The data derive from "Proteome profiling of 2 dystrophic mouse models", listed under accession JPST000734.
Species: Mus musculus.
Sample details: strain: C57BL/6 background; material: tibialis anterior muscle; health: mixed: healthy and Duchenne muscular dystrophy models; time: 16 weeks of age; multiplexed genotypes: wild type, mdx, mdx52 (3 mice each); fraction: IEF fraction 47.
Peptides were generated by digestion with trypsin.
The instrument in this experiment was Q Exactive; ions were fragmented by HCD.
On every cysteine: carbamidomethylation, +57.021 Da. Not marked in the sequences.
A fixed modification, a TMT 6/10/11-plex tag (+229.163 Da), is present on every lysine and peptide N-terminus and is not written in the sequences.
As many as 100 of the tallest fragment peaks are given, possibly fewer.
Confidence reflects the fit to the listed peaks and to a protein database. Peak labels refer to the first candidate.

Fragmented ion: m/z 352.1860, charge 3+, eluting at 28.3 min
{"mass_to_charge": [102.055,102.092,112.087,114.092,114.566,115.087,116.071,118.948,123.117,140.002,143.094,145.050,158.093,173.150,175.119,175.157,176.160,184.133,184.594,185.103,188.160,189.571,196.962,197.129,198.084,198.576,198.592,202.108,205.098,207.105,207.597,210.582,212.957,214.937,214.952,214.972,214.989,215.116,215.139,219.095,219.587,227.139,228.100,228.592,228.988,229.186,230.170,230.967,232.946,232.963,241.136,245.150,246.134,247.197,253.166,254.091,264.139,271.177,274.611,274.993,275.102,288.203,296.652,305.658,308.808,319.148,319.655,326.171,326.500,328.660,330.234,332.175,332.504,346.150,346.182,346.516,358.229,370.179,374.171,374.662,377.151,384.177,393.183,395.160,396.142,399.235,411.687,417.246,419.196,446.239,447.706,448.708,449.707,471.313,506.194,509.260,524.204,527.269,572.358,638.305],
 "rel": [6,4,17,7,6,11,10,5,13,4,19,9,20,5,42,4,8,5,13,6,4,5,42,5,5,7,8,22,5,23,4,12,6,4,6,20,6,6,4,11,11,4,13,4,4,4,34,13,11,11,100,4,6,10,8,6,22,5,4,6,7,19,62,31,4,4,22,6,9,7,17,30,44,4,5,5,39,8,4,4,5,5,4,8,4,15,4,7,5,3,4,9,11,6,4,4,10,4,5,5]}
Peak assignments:
y_1	175.119
y_2	288.203
y_3	417.246
b_4	638.305
y_1-NH3	158.093
y_2-NH3	271.177
y_3-H2O	399.235
parent-H2O³⁺	346.182
parent-NH3³⁺	346.516
Imm-E	102.055
Imm-R-NH3	112.087
tag ion	230.170
Top candidate: SSSM[Oxidation]EIR
Estimated probability: 90%
Matched intensity: 15% | Cleavages seen: 3 of 6 | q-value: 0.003 | From protein: Guanine nucleotide exchange factor for Rab-3A (Rab3il1, Q8VDV3)